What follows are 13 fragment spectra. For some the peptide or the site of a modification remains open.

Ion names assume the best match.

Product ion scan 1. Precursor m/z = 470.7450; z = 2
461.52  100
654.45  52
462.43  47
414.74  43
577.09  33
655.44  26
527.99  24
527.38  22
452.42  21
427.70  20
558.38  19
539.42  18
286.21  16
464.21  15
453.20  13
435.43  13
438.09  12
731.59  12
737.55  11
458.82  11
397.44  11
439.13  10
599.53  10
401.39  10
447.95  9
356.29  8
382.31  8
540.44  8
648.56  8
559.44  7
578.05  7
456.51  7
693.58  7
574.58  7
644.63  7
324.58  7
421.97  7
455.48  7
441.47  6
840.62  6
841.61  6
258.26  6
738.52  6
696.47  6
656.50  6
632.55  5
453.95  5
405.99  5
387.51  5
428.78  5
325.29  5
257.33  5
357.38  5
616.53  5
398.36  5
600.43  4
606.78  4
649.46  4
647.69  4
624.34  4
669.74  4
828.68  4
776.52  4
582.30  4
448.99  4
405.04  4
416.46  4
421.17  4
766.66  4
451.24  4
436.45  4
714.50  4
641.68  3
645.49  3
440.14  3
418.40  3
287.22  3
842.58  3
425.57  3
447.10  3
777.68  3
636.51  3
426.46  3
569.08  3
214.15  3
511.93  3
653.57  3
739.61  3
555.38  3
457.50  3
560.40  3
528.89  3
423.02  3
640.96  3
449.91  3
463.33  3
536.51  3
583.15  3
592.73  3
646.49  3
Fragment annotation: no ion series assigned
Hits: none found

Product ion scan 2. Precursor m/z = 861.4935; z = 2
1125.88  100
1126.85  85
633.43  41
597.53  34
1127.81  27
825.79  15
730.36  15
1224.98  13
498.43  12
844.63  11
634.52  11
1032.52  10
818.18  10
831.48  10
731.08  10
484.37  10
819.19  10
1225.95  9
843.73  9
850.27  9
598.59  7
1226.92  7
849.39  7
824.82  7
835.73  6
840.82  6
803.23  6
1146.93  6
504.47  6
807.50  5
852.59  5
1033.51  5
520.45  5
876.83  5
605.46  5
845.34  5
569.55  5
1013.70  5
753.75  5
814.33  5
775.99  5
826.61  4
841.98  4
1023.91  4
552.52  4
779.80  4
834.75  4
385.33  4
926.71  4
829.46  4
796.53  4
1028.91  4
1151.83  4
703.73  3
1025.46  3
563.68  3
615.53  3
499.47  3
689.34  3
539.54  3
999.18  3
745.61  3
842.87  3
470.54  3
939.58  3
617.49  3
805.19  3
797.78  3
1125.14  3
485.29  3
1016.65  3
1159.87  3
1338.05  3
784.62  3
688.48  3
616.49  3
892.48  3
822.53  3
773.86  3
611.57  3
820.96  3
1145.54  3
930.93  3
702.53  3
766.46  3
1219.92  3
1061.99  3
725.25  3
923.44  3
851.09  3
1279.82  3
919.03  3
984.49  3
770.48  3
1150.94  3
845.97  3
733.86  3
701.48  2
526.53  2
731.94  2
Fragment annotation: no ion series assigned
Hits: unknown

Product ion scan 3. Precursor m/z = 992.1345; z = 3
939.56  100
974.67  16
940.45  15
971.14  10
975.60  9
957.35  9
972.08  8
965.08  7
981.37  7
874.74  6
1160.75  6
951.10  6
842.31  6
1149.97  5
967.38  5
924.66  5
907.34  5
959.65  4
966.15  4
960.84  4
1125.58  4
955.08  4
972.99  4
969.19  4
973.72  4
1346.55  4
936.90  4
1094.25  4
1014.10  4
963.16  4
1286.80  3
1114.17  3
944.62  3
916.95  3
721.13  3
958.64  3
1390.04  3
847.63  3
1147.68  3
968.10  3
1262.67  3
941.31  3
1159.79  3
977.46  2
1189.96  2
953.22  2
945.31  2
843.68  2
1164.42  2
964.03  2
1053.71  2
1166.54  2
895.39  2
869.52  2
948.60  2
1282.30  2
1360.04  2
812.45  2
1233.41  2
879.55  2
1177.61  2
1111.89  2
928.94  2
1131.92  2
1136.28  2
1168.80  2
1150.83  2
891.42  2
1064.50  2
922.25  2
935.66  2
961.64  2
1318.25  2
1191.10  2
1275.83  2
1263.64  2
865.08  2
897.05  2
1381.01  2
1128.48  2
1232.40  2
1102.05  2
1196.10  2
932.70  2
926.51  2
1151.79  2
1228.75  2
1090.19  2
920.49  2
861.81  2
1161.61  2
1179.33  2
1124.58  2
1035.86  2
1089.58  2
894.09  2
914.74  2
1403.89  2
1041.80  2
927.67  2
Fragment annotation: no ion series assigned
Hits: unknown

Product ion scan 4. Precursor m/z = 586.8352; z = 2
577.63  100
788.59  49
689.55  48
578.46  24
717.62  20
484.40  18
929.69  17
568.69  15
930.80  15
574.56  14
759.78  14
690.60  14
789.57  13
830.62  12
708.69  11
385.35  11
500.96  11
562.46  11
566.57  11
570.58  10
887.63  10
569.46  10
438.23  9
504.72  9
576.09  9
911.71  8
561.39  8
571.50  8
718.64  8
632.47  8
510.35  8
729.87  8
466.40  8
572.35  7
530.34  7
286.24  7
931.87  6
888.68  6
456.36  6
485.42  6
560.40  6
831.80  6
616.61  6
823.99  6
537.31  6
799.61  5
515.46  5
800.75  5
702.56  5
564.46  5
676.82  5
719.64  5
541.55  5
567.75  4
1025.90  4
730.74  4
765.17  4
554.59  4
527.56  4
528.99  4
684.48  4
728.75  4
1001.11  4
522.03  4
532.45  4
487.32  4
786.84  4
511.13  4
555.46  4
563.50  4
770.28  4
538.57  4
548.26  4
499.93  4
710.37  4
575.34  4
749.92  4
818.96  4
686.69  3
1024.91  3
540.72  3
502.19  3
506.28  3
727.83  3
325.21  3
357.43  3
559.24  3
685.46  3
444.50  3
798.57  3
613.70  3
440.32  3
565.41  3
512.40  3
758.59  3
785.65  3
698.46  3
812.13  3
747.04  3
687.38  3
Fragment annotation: prec-H2O(2+) = 577.63, y_8 = 788.59, y_7 = 689.55, b_5 = 484.40, y_7 13C = 690.60, y_8 13C = 789.57, b_4 = 385.35, y_10(2+) = 500.96, y_9 = 887.63, b_10 = 911.71, y_5 = 561.39, y_6 = 632.47, b_5-H2O = 466.40, b_3 = 286.24, y_9 13C = 888.68, b_5 13C = 485.42, b_9 = 798.57
Hits:
#1 TALVVGADALSR, probability 0.95
Backbone bonds with an ion: 8 of 11; Protein's organism: Selaginella moellendorffii; Residues the ladder does not order: T1-A2, D8-A9, S11-R12

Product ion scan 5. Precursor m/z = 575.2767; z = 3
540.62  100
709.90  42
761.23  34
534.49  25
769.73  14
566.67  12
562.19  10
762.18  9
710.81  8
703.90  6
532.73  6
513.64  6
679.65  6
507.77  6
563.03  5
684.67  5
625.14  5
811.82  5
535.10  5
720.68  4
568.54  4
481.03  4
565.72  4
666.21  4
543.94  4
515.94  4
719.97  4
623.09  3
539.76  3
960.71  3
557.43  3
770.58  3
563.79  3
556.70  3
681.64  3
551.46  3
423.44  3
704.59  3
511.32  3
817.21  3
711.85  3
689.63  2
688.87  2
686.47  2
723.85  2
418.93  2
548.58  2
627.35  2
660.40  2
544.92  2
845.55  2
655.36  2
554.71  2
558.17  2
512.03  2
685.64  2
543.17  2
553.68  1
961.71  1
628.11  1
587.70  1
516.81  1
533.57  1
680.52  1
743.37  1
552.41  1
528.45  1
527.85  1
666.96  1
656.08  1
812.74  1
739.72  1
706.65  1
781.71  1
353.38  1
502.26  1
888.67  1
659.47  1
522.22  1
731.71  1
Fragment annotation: no ion series assigned
Hits: unidentified

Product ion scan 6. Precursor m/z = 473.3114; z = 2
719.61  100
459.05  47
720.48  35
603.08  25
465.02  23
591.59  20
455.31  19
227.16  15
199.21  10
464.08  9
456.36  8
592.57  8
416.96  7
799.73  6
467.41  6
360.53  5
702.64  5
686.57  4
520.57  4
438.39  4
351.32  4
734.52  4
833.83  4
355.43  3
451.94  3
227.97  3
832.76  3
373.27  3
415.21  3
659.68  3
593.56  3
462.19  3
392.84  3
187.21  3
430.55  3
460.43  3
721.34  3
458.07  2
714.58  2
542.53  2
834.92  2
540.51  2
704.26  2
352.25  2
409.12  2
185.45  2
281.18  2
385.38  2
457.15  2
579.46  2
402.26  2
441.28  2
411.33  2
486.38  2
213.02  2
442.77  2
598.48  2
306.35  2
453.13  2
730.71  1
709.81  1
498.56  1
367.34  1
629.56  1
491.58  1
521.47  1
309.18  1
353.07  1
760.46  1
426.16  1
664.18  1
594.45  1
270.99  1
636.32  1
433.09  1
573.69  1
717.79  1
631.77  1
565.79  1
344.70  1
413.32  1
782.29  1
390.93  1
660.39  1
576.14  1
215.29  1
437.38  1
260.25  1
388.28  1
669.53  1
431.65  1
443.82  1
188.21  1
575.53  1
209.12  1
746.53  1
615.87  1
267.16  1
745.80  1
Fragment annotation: y_6 = 719.61, y_6 13C = 720.48, y_5 = 591.59, b_2 = 227.16, a_2 = 199.21, y_5 13C = 592.57, y_7(2+) = 416.96, b_7 = 799.73, y_6(2+) = 360.53, y_6-NH3 = 702.64, b_6 = 686.57, y_4 = 520.57, y_7 = 832.76, y_4 13C = 521.47
Hits:
#1 LLQAFLLK, probability 0.95
Backbone bonds with an ion: 6 of 7; Residues the ladder does not order: F5-L6

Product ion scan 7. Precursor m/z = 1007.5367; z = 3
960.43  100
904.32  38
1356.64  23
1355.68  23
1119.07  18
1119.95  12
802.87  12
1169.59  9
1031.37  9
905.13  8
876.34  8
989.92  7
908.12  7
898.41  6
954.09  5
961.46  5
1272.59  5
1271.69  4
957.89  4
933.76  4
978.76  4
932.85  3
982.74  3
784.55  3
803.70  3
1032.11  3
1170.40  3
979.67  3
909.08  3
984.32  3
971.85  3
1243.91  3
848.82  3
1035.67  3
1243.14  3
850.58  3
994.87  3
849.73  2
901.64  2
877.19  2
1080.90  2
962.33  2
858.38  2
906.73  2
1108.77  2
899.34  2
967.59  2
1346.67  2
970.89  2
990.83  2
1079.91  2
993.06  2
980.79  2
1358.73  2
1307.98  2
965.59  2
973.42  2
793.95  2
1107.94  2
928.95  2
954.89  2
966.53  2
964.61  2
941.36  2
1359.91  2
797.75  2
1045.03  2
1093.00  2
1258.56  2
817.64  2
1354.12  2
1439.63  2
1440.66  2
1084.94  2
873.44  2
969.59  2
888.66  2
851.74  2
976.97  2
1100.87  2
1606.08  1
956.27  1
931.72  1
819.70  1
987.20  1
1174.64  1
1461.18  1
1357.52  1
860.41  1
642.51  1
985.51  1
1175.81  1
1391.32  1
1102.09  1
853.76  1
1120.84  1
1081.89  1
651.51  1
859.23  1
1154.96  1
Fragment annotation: no ion series assigned
Hits: no reliable match

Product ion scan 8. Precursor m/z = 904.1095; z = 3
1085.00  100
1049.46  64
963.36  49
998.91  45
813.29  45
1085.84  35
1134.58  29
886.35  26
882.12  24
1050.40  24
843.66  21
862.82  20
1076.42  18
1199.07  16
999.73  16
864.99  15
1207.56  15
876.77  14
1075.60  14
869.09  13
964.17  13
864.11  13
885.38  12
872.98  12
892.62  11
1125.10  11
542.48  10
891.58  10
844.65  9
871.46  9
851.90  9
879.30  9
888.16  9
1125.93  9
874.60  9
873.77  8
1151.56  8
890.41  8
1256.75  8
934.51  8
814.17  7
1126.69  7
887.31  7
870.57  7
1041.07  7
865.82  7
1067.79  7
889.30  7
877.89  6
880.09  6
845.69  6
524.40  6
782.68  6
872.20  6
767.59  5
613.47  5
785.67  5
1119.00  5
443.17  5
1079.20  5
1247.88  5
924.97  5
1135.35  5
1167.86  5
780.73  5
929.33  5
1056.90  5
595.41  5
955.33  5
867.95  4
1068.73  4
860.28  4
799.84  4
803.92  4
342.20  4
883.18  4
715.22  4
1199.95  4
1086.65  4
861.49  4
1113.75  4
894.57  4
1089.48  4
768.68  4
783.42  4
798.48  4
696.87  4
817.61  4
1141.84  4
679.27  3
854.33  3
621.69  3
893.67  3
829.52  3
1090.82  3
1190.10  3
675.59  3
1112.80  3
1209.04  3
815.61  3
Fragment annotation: no ion series assigned
Hits: none found

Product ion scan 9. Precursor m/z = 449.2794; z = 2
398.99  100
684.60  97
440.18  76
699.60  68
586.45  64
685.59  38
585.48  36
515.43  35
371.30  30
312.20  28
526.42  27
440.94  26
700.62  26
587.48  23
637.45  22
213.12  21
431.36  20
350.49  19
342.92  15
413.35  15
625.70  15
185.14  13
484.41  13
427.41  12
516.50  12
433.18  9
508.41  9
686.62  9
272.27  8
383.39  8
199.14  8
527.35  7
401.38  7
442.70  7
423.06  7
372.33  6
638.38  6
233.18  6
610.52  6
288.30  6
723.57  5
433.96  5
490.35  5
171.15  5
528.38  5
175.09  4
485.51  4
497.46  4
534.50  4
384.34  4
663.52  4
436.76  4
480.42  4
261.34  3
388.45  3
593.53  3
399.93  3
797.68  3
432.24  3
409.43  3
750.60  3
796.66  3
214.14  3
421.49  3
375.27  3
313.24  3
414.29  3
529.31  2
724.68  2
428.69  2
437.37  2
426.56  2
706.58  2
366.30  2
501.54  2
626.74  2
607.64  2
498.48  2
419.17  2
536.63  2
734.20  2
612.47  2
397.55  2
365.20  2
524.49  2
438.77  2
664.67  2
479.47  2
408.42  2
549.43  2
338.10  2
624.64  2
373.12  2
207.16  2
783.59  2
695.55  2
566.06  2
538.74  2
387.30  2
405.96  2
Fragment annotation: prec-H2O(2+) = 440.18, y_6 = 699.60, y_5 = 586.45, b_3 = 312.20, y_6 13C = 700.62, y_5 13C = 587.48, y_6(2+) = 350.49, a_4 = 413.35, y_2 = 272.27, b_2 = 199.14, b_7 = 723.57, a_2 = 171.15, y_1 = 175.09, b_7 13C = 724.68
Hits:
#1 VVLEGKPR, probability 0.50

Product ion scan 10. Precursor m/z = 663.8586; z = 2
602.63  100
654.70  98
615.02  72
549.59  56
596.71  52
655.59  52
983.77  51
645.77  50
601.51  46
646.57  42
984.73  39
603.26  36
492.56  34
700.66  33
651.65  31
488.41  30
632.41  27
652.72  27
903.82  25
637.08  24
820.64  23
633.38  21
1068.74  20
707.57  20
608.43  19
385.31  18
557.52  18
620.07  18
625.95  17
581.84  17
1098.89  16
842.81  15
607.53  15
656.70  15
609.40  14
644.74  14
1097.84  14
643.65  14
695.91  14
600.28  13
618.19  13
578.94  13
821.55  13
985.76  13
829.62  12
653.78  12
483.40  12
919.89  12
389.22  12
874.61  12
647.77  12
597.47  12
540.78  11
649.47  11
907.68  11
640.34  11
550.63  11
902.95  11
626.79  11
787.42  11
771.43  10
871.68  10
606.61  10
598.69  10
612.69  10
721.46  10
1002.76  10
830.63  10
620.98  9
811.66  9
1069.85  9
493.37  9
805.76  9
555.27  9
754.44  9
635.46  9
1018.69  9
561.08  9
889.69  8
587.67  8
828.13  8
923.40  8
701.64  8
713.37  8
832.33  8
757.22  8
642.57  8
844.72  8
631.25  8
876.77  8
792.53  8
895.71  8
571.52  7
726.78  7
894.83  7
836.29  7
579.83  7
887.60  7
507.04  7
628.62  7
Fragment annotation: no ion series assigned
Hits: no reliable match

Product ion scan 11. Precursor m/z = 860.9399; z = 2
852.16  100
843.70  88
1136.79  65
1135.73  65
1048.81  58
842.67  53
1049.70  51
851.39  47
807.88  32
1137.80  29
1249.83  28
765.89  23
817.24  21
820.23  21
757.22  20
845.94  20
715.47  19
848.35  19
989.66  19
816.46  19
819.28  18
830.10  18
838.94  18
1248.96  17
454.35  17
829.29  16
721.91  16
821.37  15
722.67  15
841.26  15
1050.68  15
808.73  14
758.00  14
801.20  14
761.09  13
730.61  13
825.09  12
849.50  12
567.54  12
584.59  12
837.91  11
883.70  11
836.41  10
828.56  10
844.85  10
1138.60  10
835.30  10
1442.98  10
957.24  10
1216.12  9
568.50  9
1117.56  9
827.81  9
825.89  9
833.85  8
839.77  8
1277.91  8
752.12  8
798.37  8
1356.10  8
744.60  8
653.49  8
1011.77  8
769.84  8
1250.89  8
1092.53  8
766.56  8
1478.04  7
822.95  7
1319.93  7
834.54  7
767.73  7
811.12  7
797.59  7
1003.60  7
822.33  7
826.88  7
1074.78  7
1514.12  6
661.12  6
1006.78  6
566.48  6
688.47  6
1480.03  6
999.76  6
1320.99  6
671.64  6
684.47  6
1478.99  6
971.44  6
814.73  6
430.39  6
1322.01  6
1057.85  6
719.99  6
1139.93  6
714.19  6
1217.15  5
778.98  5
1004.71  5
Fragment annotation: no ion series assigned
Hits: unassigned

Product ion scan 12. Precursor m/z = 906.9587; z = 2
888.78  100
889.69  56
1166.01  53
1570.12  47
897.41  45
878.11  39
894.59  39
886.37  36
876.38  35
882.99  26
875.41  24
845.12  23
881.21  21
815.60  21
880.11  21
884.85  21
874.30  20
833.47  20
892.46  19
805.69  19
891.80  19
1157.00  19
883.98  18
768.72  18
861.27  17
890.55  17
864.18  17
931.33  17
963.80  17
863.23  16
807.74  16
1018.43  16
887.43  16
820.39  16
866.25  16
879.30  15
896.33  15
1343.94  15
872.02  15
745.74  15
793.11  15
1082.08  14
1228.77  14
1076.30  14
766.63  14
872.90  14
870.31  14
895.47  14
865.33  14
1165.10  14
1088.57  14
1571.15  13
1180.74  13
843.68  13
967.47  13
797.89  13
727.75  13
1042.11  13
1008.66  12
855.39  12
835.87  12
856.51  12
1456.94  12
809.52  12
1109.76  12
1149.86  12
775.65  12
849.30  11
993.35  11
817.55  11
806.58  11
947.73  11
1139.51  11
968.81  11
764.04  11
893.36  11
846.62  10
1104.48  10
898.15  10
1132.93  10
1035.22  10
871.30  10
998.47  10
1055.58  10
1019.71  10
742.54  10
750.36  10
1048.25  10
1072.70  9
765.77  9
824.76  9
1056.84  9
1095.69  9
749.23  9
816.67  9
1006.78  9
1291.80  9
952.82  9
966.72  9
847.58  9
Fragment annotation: b_13 = 1570.12, y_7 = 805.69, y_11 or b_11 = 1343.94, y_10 = 1228.77, b_13 13C = 1571.15, b_10 = 1180.74, b_8 = 1008.66, b_12 = 1456.94, y_7 13C = 806.58, prec-H2O(2+) = 898.15, y_8 = 952.82
Hits:
#1 EVIQDFEFGDYLIPK, probability 0.25

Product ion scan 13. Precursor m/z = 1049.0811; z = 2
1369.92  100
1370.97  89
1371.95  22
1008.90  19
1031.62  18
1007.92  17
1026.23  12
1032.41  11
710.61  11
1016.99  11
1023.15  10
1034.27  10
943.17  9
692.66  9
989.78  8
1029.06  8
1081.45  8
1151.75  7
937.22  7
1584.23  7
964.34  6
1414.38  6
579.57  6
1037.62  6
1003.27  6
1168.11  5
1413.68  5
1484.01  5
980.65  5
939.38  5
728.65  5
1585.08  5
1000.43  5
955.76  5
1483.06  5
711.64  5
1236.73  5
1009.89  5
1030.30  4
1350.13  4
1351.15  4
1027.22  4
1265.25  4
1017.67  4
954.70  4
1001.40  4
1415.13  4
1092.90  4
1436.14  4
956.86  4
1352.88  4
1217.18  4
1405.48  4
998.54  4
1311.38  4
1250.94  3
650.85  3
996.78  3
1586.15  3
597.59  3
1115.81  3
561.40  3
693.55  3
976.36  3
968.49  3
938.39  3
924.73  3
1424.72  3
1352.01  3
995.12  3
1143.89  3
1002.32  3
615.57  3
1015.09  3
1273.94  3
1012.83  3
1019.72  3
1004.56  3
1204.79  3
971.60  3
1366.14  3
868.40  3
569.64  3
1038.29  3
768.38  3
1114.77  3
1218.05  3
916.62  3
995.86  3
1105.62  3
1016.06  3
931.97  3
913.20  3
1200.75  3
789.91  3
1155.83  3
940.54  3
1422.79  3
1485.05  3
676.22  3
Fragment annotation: no ion series assigned
Hits: no peptide assigned

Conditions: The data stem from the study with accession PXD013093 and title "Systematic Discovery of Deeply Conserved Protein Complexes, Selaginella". In terms of species, the sample is from Selaginella moellendorffii. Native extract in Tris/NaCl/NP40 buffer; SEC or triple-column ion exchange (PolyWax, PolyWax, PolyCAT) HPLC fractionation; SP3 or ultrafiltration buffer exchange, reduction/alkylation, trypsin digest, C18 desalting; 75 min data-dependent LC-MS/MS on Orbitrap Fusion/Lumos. The protein sample was treated with trypsin for digestion. Which instrument? Orbitrap Fusion Lumos. Fragment masses are of low resolution, good to about 0.5 m/z.